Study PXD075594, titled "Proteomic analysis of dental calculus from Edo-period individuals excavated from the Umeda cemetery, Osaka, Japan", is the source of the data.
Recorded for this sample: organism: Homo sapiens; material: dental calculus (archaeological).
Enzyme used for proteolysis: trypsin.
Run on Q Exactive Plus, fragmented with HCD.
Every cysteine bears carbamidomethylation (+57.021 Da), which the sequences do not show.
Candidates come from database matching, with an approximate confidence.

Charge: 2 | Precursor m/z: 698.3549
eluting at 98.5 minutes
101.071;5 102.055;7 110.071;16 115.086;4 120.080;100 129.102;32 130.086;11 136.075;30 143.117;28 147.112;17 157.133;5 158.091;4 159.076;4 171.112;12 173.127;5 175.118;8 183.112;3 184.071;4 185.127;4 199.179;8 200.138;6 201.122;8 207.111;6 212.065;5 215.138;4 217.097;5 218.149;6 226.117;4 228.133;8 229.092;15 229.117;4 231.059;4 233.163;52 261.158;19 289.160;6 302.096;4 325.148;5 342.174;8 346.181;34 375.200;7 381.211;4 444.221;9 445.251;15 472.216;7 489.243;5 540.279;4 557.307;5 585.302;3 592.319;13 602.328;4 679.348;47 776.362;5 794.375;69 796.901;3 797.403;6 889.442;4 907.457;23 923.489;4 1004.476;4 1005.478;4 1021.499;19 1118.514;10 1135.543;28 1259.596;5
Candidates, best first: {"FLNNLDSFVGGGR": "99%"}
PTMs: none; Formula: C62H94N18O19; Calculated monoisotopic mass: 1394.6943 Da; Error: +0.7 ppm; Bond coverage: 10 of 12; Stretches of unproven order: F1-L2
Ions assigned: imm F 120.080, y1-NH3 158.091, y1 175.118, int LN-CO 200.138, int LD-CO 201.122, int LN 228.133, int NN 229.092, int LD 229.117, a2 233.163, b2 261.158, y3 289.160, int LNN 342.174, y4 346.181, b3 375.200, y5 445.251, b4-NH3 472.216, b4 489.243, b5-NH3 585.302, y6 592.319, b5 602.328, y7 679.348, y8-H2O 776.362, y8 794.375, y9-H2O 889.442, y9 907.457, y10-NH3 1004.476, y10-NH3 iso1 1005.478, y10 1021.499, y11-NH3 1118.514, y11 1135.543